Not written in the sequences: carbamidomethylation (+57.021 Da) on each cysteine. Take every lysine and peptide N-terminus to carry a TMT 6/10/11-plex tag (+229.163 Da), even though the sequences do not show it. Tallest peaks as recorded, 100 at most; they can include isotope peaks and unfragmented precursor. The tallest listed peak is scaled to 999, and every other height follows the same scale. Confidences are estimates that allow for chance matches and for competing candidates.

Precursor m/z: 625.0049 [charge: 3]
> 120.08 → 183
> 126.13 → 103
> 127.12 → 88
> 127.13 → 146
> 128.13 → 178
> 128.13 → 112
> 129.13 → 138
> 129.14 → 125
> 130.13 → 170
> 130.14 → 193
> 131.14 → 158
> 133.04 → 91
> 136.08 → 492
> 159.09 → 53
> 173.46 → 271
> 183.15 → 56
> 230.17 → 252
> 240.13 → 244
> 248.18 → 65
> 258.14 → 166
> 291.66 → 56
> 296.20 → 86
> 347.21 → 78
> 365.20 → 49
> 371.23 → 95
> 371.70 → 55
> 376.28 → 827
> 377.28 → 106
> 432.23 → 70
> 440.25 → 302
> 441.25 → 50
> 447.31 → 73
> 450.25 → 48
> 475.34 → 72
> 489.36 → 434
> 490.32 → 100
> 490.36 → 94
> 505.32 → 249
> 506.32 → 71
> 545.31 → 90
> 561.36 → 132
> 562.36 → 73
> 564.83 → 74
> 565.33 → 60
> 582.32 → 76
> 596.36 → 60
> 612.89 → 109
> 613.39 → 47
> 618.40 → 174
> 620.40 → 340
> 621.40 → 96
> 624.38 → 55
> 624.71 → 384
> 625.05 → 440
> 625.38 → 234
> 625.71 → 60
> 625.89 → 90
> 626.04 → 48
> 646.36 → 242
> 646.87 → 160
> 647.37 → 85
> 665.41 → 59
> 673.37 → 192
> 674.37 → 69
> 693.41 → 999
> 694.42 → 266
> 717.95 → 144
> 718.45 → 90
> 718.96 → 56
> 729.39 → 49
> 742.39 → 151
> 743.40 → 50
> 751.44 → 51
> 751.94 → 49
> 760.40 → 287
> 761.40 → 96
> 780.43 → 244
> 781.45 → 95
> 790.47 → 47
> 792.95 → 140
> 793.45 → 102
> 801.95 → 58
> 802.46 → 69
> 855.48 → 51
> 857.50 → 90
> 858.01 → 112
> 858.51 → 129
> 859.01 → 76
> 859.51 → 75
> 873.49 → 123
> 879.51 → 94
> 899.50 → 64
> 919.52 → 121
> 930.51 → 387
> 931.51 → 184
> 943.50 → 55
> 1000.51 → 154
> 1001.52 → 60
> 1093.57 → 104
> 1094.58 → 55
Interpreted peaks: 376.28 is y1; 136.08 is Imm-Y; 489.36 is y2; 930.51 is b7; 620.40 is y3; 760.40 is b5; 230.17 is tag ion; 780.43 is y4; 240.13 is internal SLG-H2O; 130.14 is tag reporter; 673.37 is b4; 931.51 is b7 isotope; 128.13 is tag reporter; 130.13 is tag reporter; 258.14 is internal SLG; 131.14 is tag reporter; 1000.51 is y6; 742.39 is b5-H2O; 127.13 is tag reporter; 129.13 is tag reporter; 129.14 is tag reporter; 873.49 is b6; 128.13 is tag reporter; 377.28 is y1 isotope; 1093.57 is b8; 126.13 is tag reporter; 621.40 is y3 isotope; 490.36 is y2 isotope; 133.04 is Imm-C(cam); 545.31 is b3; 127.12 is tag reporter; 432.23 is b2; 674.37 is b4 isotope; 1001.52 is y6 isotope; 943.50 is y5; 1094.58 is b8 isotope; 855.48 is b6-H2O; 743.40 is b5-H2O isotope
Interpretation: SDLQSLGYCMLK
Estimated probability: 99%
Alternatives: -
Elemental formula: C76[13C]8H139N17[15N]2O24S2; Monoisotopic mass: 1871.9891 Da; Intensity explained: 47%; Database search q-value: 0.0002; Taxon: Homo sapiens

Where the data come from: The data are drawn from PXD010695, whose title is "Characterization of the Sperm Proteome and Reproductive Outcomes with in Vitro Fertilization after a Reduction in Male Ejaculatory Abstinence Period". The sample is from Homo sapiens. Peptides were produced with trypsin as the protease. MS/MS on Orbitrap Fusion, fragmentation by HCD.